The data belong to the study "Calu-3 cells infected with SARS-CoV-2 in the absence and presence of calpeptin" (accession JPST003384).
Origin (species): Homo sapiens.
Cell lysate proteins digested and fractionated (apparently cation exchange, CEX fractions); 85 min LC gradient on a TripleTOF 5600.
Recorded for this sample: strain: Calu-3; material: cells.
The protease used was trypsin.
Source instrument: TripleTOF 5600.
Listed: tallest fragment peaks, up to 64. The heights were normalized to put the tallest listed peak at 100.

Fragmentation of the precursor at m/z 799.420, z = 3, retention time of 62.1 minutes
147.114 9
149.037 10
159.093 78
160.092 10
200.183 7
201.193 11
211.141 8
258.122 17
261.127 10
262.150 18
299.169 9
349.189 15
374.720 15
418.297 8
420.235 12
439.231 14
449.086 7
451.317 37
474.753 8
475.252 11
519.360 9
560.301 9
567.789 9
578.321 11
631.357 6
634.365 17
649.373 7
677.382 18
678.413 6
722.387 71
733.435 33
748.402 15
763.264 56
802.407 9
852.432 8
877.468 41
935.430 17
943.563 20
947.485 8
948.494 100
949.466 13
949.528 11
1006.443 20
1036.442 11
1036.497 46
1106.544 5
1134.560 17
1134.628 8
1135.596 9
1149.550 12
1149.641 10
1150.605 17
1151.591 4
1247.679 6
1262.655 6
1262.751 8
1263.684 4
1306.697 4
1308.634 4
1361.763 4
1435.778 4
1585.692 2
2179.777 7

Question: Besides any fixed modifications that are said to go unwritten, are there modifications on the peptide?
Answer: Yes, record an iTRAQ 8-plex tag on the N-terminus.

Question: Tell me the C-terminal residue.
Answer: Arginine, symbol R.

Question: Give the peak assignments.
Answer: 948.494 [b7+] | 159.093 [Imm-W] | 722.387 [y6+] | 1036.497 [y9+] | 877.468 [b6+] | 262.150 [y2+] | 677.382 [b4+] | 258.122 [AW internal] | 1134.560 [b8+] | 349.189 [y3+] | 748.402 [b5+] | 420.235 [b1+] | 560.301 [b3-H2O+] | 299.169 [LGQ internal] | 1262.655 [y11+] | 1247.679 [b9+]

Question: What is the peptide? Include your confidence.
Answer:
- [+304.2054]-DASVAEAWLLGQEPYLSSR, probability 99%